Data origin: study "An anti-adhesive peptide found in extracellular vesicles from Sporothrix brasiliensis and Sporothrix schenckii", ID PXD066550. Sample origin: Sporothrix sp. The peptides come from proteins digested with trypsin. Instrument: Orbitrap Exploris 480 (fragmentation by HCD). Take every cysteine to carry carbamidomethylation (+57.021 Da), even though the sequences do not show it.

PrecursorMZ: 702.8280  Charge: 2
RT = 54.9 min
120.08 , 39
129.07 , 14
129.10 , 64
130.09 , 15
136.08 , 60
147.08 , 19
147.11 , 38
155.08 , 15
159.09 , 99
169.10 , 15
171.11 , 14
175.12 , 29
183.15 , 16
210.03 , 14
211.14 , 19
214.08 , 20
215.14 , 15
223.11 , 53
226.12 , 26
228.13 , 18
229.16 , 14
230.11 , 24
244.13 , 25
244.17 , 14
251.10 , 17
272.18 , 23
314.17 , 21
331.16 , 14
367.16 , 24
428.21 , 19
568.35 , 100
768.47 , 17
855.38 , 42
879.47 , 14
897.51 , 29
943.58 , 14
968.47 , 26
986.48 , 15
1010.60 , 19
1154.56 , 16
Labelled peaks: 159.09 -> imm(W); 129.10 -> y1-18; 136.08 -> imm(Y); 223.11 -> a2; 855.38 -> y7; 147.11 -> y1; 968.47 -> y8; 251.10 -> b2; 1154.56 -> y9; 130.09 -> y1-17
Possible identities:
1. SYWINQDSTYK (leaning, 80%)
2. none of these (doubtful, 20%)